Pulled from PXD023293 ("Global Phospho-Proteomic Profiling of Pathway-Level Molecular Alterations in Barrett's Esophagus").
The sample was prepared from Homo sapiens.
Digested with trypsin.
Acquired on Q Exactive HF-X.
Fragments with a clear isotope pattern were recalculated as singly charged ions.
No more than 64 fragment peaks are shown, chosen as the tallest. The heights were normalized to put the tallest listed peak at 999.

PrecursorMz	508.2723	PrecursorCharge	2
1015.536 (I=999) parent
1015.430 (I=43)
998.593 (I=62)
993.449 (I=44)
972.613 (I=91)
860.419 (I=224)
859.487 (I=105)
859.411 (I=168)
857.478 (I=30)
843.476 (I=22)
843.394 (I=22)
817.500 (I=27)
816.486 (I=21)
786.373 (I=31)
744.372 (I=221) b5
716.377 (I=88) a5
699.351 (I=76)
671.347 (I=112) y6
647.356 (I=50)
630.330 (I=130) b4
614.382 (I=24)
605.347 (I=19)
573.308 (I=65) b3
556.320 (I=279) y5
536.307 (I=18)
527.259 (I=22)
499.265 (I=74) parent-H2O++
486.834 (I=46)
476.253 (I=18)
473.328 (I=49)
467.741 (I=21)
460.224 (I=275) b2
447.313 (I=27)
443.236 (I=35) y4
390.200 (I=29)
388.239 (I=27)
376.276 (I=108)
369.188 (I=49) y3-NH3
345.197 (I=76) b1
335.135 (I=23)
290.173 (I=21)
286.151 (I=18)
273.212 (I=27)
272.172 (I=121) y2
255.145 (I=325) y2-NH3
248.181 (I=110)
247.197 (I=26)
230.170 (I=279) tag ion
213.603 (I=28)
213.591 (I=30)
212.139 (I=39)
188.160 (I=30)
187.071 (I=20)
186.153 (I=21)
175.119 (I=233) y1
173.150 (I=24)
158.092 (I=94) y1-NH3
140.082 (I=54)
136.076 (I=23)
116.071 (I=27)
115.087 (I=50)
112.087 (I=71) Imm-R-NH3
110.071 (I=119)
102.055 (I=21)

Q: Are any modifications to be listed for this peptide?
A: Yes, report a TMT 6/10/11-plex tag on the N-terminus and deamidation on N1.

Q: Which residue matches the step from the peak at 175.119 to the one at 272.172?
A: Taking the difference yields 97.053, in agreement with proline (P), residue mass 97.053.

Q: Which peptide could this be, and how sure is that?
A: (tmt)-N(deam)DLGNPR (confidence 0.99)

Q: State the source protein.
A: All-trans-retinol dehydrogenase [NAD(+)] ADH1B (ADH1B, P00325), residues 115 to 121 (not unique: other genes encoding it, 1).

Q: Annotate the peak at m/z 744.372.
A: m/z 744.372 is identified as b5, representing the first 5 residues (NDLGN), charge 1+.

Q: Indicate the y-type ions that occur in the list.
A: y1, y2, y4, y5 and y6.

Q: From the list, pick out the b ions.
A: b1, b2, b3, b4 and b5.